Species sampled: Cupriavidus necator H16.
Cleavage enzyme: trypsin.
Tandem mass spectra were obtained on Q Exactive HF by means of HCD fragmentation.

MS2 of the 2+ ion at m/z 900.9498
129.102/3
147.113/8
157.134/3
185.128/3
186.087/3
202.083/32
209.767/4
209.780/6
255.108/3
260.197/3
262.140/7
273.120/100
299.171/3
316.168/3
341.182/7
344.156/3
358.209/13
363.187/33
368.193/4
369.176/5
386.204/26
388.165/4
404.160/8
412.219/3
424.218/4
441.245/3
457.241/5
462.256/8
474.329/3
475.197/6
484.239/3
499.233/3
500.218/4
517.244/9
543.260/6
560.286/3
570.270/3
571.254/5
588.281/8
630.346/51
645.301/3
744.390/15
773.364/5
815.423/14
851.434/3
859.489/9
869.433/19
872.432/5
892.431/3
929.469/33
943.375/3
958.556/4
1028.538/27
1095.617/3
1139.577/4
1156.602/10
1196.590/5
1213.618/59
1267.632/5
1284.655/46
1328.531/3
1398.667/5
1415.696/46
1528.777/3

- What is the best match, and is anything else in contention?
  SNAIMAGQVNANPAVTDK (confidence 99%)

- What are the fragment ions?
  147.113 y1, 262.140 y2, 363.187 y3, 462.256 y4, 630.346 y6, 744.390 y7, 815.423 y8, 929.469 y9, 1028.538 y10, 1156.602 y11, 1213.618 y12, 1284.655 y13, 1415.696 y14, 1528.777 y15, 202.083 b2, 273.120 b3, 386.204 b4, 517.244 b5, 588.281 b6, 645.301 b7, 773.364 b8, 872.432 b9, 129.102 y1-18, 1139.577 y11-17, 1196.590 y12-17, 1267.632 y13-17, 1398.667 y14-17, 255.108 b3-18, 368.193 b4-18, 369.176 b4-17, 499.233 b5-18, 500.218 b5-17, 570.270 b6-18, 571.254 b6-17, 358.209 a4, 560.286 a6, 892.431 precursor-17^2+, 157.134 int AI-28, 185.128 int AI, 186.087 int NA, 299.171 int NAI, 316.168 int AIM, 388.165 int MAGQ, 484.239 int PAVTD

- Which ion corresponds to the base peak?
  Assignment for m/z 273.120: b3, i.e. the first 3 residues (SNA), charge 1+.

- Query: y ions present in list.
  y1, y2, y3, y4, y6, y7, y8, y9, y10, y11, y12, y13, y14 and y15.

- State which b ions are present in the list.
  b2, b3, b4, b5, b6, b7, b8 and b9.